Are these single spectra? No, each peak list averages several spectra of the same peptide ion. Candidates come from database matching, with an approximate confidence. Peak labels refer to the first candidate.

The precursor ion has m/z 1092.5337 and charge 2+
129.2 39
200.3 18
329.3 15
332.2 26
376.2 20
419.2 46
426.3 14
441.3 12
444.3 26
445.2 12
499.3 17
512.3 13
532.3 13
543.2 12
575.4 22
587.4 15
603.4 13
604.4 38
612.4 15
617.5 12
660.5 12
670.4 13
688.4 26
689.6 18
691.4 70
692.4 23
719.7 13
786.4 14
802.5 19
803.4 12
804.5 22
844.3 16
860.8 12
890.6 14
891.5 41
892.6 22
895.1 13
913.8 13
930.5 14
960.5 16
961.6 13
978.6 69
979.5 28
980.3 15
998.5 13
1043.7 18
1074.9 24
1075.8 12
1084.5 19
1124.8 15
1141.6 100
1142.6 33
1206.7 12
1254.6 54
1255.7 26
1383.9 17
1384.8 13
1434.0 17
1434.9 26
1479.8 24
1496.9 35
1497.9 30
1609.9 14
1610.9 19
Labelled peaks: y3 +NAK at 332.2, y4 +S at 419.2, y6 +GQ at 604.4, y7 +S at 691.4, y8 +I at 804.5, y9 +S at 891.5, y10 +S at 978.6, y11 +Y at 1141.6, y12 +L at 1254.6, y14 +NQ at 1496.9, y15 +L at 1609.9, b3 +AKE at 329.3, b4 +D at 444.3, b5 +M at 575.4, b6 +L at 688.4, b7 +N at 802.5, b8 +Q at 930.5, b9 +L at 1043.7, b10 +Y at 1206.7, y1-H2O at 129.2, y6-NH3 at 587.4, y14-NH3 at 1479.8, b4-H2O at 426.3, b6-H2O at 670.4, a6 at 660.5, y7 isotope at 692.4, b7 isotope at 803.4, y9 isotope at 892.6, y10 isotope at 979.5, y11 isotope at 1142.6, y12 isotope at 1255.7, y14 isotope at 1497.9
Rank 1: AKEDMLNQLYSSISGQSNAK 99%
Modified residues: none; Chemical formula: C91H150N26O34S; Theoretical neutral mass: 2183.0528 Da; Share of listed intensity explained: 66%; Bonds covered: 14 of 19

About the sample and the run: Sample: Zea mays. Fragmentation was carried out by HCD. The fragment scans are low resolution (about ±0.5 m/z).